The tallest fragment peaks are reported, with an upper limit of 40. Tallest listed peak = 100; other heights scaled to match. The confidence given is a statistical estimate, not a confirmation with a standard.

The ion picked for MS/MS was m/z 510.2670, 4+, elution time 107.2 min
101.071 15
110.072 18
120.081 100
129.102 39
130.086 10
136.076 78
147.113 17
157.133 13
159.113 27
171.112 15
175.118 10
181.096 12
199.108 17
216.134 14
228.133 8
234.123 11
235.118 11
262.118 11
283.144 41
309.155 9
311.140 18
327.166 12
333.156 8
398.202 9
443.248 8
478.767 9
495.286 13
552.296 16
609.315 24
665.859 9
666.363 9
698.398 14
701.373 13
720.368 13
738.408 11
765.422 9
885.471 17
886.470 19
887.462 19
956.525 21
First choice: YFPTQALNFAFKDK[Carbamidomethyl]YK (confidence 45%) / YFPTQALNFAFK[Carbamidomethyl]DKYK (confidence 15%) / YFPTQALNFAFKD[Carbamidomethyl]KYK (confidence 15%) / another sequence or form (confidence 25%)
Localization is not certain.
Precursor neutral mass: 2037.039 Da
Peak labels (first sequence):
F immonium 120.081
Y immonium 136.076
a2 283.144
y1-18 129.102
y9(2+) 609.315
y7 956.525
y6 iso1 886.470
b2 311.140
y1 147.113
int(PT) 199.108
y6 885.471
y8(2+) 552.296
Q immonium 101.071
int(PT-28) 171.112
y3 495.286
y11(2+) 701.373
int(PT-18) 181.096
int(PTQ) 327.166
int(NF) 262.118
int(NF-28) 234.123
y5 738.408
y1-17 130.086
y10(2+) iso1 666.363
y10(2+) 665.859
y12(2+) 765.422
int(PTQ-18) 309.155
y7(2+) 478.767
int(PTQA) 398.202
int(LN) 228.133
int(NFA) 333.156
y6(2+) 443.248

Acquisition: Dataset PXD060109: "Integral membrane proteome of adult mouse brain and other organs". In terms of species, the sample is from Mus musculus. Digestion protease: trypsin.